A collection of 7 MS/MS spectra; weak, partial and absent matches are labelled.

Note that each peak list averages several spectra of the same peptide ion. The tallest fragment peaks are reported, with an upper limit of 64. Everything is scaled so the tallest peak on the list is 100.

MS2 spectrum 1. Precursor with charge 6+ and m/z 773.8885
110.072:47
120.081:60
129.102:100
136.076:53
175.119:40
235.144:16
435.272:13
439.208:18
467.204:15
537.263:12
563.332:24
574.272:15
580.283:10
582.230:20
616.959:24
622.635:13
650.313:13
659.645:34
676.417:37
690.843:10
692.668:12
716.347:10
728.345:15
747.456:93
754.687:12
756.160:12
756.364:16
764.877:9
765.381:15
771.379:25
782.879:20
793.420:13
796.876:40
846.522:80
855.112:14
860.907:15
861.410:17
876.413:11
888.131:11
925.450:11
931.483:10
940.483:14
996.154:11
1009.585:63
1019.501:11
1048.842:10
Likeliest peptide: Q(-17.03)AFHDASFMLRPAHQQQVADILRDPEASENDKYVALQFLR
Certainty: probable
Other contenders: none found
Theoretical neutral mass: 4637.2874 Da | Explained intensity: 72% | Bond coverage: 19 of 39 | Protein match: Fumarate hydratase class I, aerobic (fumA, P0AC33) | Order taken from the database: Q1-H4, A6-A13, I21-D24, P25-A27, S28-K32, F38-L39
Assigned peaks: 110.072 (Imm-H) | 120.081 (Imm-F) | 136.076 (Imm-Y) | 175.119 (y1+) | 435.272 (y3+) | 439.208 (a4+) | 467.204 (b4+) | 563.332 (y4+) | 574.272 (b15+++) | 582.230 (b5+) | 616.959 (b16+++) | 659.645 (b17+++) | 676.417 (y5+) | 692.668 (b18+++) | 716.347 (b19+++) | 728.345 (b13++) | 747.456 (y6+) | 754.687 (b20+++) | 796.876 (b14++) | 846.522 (y7+) | 855.112 (y22+++) | 860.907 (b15++) | 861.410 (b15++ isotope) | 888.131 (y23+++) | 931.483 (y16-H2O++) | 940.483 (y16++) | 1009.585 (y8+) | 1019.501 (b27+++)

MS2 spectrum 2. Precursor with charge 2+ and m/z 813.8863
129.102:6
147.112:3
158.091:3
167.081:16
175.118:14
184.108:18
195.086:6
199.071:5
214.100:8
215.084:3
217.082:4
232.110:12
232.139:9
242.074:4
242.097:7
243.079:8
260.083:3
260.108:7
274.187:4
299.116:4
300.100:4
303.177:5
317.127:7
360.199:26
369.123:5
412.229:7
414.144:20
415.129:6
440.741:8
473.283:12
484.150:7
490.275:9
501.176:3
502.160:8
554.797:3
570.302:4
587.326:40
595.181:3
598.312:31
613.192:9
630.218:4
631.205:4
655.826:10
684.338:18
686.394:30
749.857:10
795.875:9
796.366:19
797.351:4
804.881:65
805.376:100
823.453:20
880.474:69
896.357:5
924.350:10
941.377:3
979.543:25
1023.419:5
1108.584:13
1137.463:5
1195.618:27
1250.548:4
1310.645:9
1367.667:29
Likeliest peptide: QMGN(+0.98)SEVGHVNLGAGR
Certainty: secure
Other contenders: none found
Theoretical neutral mass: 1625.7580 Da | Explained intensity: 86% | Bond coverage: 15 of 15 | Protein match: 2,3-bisphosphoglycerate-independent phosphoglycerate mutase (gpmI, P37689) | Order taken from the database: none
Assigned peaks: 158.091 (y1-NH3+) | 175.118 (y1+) | 195.086 (internal GH) | 199.071 (internal SE-H2O) | 217.082 (internal SE) | 232.110 (a2+) | 232.139 (y2+) | 242.074 (internal GN(+0.98)S-H2O) | 242.097 (b2-H2O+) | 243.079 (b2-NH3+) | 260.083 (internal GN(+0.98)S) | 260.108 (b2+) | 299.116 (b3-H2O+) | 300.100 (b3-NH3+) | 303.177 (y3+) | 317.127 (b3+) | 360.199 (y4+) | 412.229 (y8++) | 414.144 (b4-H2O+) | 415.129 (b4-NH3+) | 440.741 (y9++) | 473.283 (y5+) | 490.275 (y10++) | 501.176 (b5-H2O+) | 502.160 (b5-NH3+) | 554.797 (y11++) | 570.302 (y6-NH3+) | 587.326 (y6+) | 598.312 (y12++) | 630.218 (b6-H2O+) | 631.205 (b6-NH3+) | 655.826 (y13++) | 684.338 (y14++) | 686.394 (y7+) | 749.857 (y15++) | 804.881 (prec-H2O++) | 805.376 (prec-NH3++) | 823.453 (y8+) | 880.474 (y9+) | 924.350 (b9-NH3+) | 941.377 (b9+) | 979.543 (y10+) | 1023.419 (b10-NH3+) | 1108.584 (y11+) | 1137.463 (b11-NH3+) | 1195.618 (y12+) | 1250.548 (b12-NH3+) | 1310.645 (y13+) | 1367.667 (y14+)

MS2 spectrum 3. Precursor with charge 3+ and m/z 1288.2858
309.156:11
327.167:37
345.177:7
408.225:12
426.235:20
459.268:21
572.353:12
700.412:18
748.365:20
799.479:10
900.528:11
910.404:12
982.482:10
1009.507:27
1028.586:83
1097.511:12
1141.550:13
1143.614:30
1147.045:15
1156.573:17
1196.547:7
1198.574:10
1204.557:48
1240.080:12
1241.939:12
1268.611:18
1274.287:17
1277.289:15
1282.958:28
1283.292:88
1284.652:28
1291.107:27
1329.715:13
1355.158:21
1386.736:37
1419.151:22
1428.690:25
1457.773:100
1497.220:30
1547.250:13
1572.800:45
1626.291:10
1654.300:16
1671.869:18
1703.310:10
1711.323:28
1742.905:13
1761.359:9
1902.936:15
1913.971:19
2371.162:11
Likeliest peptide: PT(+79.97)TVN(+0.98)GGTVHFKGEVVNAAC(+57.02)AVDAGSVDQTVQLGQVR
Certainty: uncertain
Other contenders: PTT(+79.97)VNGGTVHFKGEVVN(+0.98)AAC(+57.02)AVDAGSVDQTVQLGQVR [outside chance]; PT(+79.97)TVNGGTVHFKGEVVN(+0.98)AAC(+57.02)AVDAGSVDQTVQLGQVR [outside chance]; PTTVNGGT(+79.97)VHFKGEVVN(+0.98)AAC(+57.02)AVDAGSVDQTVQLGQVR [outside chance]
Positional isomers that this scan does not fully resolve.
Assigned peaks for the first candidate: 459.268 (y4+) | 572.353 (y5+) | 700.412 (y6+) | 799.479 (y7+) | 900.528 (y8+) | 1028.586 (y9+) | 1143.614 (y10+) | 1329.715 (y12+) | 1386.736 (y13+) | 1457.773 (y14+) | 1572.800 (y15+) | 1671.869 (y16+) | 1742.905 (y17+) | 1902.936 (y18+)

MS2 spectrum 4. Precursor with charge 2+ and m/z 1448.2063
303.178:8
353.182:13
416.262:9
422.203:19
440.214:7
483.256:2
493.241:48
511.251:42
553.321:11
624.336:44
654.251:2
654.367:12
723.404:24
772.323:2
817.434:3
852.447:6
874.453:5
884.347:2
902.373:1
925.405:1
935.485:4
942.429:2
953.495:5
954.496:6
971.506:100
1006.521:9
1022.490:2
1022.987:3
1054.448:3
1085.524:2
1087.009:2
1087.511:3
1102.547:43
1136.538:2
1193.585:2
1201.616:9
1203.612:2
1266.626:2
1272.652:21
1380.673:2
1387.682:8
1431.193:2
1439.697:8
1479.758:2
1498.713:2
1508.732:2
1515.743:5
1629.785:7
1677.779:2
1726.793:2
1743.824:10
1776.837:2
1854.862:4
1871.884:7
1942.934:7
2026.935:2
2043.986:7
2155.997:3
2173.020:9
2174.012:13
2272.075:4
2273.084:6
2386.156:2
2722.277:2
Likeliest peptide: Q(-17.03)LQSALVETAQNNQDAVMPGYTHLQR
Certainty: secure
Other contenders: none found
Theoretical neutral mass: 2894.3981 Da | Explained intensity: 96% | Bond coverage: 22 of 25 | Protein match: Argininosuccinate lyase (argH, P11447) | Order taken from the database: Q1-Q3, Q25-R26
Assigned peaks: 303.178 (y2+) | 353.182 (b3+) | 416.262 (y3+) | 422.203 (b4-H2O+) | 440.214 (b4+) | 483.256 (a5+) | 493.241 (b5-H2O+) | 511.251 (b5+) | 553.321 (y4+) | 624.336 (b6+) | 654.367 (y5+) | 723.404 (b7+) | 817.434 (y6+) | 852.447 (b8+) | 874.453 (y7+) | 935.485 (b9-H2O+) | 953.495 (b9+) | 954.496 (b9+ isotope) | 971.506 (y8+) | 1006.521 (b10-H2O+) | 1022.490 (y18++) | 1022.987 (y18++ isotope) | 1085.524 (y9-NH3+) | 1087.009 (y19++) | 1087.511 (y19++ isotope) | 1102.547 (y9+) | 1136.538 (y20++) | 1201.616 (y10+) | 1266.626 (b12+) | 1272.652 (y11+) | 1380.673 (b13+) | 1387.682 (y12+) | 1439.697 (prec-NH3++) | 1498.713 (y13-NH3+) | 1508.732 (b14+) | 1515.743 (y13+) | 1629.785 (y14+) | 1677.779 (b16-NH3+) | 1726.793 (y15-NH3+) | 1743.824 (y15+) | 1776.837 (b17-NH3+) | 1854.862 (y16-NH3+) | 1871.884 (y16+) | 1942.934 (y17+) | 2026.935 (y18-NH3+) | 2043.986 (y18+) | 2155.997 (y19-NH3+) | 2173.020 (y19+) | 2174.012 (y19+ isotope) | 2272.075 (y20+) | 2273.084 (y20+ isotope)

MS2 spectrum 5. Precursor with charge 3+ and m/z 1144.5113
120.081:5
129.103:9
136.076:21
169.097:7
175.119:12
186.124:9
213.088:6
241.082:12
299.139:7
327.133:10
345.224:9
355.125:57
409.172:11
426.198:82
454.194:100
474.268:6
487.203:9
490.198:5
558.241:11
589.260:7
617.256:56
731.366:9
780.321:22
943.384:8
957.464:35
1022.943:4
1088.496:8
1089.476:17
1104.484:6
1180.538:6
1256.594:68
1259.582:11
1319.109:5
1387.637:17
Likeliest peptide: Q(-17.03)ENVYYYITTLNENYHM(+15.99)PAMPEGAEEGIR
Certainty: probable
Other contenders: none found
Theoretical neutral mass: 3430.5122 Da | Explained intensity: 81% | Bond coverage: 13 of 28 | Protein match: Pyruvate dehydrogenase E1 component (aceE, P0AFG8) | Order taken from the database: Q1-E2, I8-M17, P18-A19, P21-E22, G23-E25, G27-I28
Assigned peaks: 136.076 (Imm-Y) | 169.097 (internal PA) | 175.119 (y1+) | 213.088 (a2+) | 241.082 (b2+) | 327.133 (a3+) | 345.224 (y3+) | 355.125 (b3+) | 426.198 (a4+) | 454.194 (b4+) | 474.268 (y4+) | 490.198 (internal YYY) | 589.260 (a5+) | 617.256 (b5+) | 731.366 (y7+) | 780.321 (b6+) | 943.384 (b7+) | 957.464 (y9+) | 1088.496 (y10+) | 1256.594 (y12+)

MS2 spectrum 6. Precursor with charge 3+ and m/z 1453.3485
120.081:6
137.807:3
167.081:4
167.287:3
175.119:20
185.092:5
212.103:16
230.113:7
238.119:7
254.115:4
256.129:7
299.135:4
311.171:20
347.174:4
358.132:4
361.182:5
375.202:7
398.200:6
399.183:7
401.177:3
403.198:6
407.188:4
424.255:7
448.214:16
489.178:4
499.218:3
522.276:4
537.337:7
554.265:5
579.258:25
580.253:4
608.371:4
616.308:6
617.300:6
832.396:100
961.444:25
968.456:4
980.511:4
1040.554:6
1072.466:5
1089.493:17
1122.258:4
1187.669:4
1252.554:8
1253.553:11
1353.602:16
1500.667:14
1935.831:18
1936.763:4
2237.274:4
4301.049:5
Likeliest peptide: QTSVFAPN(+0.98)VLILDQN(+0.98)MTPSAFFPSSYFTYQEPGVMSADR
Certainty: probable
Other contenders: none found
Theoretical neutral mass: 4357.0235 Da | Explained intensity: 74% | Bond coverage: 11 of 38 | Protein match: Maltose operon periplasmic protein (malM, P03841) | Order taken from the database: Q1-T2, S3-Y26, P32-V34, A37-D38
Assigned peaks: 120.081 (Imm-F) | 167.081 (internal PS-H2O) | 175.119 (y1+) | 185.092 (internal PS) | 212.103 (b2-H2O+) | 230.113 (b2+) | 238.119 (internal PSA-H2O) | 256.129 (internal PSA) | 299.135 (b3-H2O+) | 361.182 (y3+) | 398.200 (b4-H2O+) | 399.183 (b4-NH3+) | 403.198 (internal PSAF) | 448.214 (y4+) | 499.218 (internal SYFT) | 579.258 (y5+) | 580.253 (y5+ isotope) | 616.308 (b6-H2O+) | 617.300 (b6-NH3+) | 832.396 (y8+) | 961.444 (y9+) | 1040.554 (b10-H2O+) | 1072.466 (y10-NH3+) | 1089.493 (y10+) | 1252.554 (y11+) | 1253.553 (y11+ isotope) | 1353.602 (y12+) | 1500.667 (y13+)

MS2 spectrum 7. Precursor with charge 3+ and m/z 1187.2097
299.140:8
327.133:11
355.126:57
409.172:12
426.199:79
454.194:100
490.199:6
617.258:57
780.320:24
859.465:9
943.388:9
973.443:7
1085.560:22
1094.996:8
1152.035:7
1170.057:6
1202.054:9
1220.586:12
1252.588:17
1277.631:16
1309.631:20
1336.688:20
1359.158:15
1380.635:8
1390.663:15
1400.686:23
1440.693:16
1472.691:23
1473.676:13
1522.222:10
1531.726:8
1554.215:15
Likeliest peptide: Q(-17.03)ENVYYYITTLNENYHMPAM(+15.99)PEGAEEGIRK
Certainty: probable
Other contenders: none found
Theoretical neutral mass: 3558.6072 Da | Explained intensity: 75% | Bond coverage: 13 of 29 | Protein match: Pyruvate dehydrogenase E1 component (aceE, P0AFG8) | Order taken from the database: Q1-N3, T10-L11, N12-E13, N14-H16, P18-M20, P21-E22, G23-K30
Assigned peaks: 327.133 (a3+) | 355.126 (b3+) | 426.199 (a4+) | 454.194 (b4+) | 490.199 (internal YYY) | 617.258 (b5+) | 780.320 (b6+) | 859.465 (y8+) | 943.388 (b7+) | 973.443 (y17++) | 1085.560 (y10+) | 1094.996 (y19++) | 1170.057 (y21-CH4SO++) | 1202.054 (y21++) | 1220.586 (y22-CH4SO++) | 1252.588 (y22++) | 1336.688 (y13-CH4SO+) | 1390.663 (y24++) | 1400.686 (y13+) | 1531.726 (y14+)

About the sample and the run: Biological source: Escherichia coli. Dissociation method: HCD.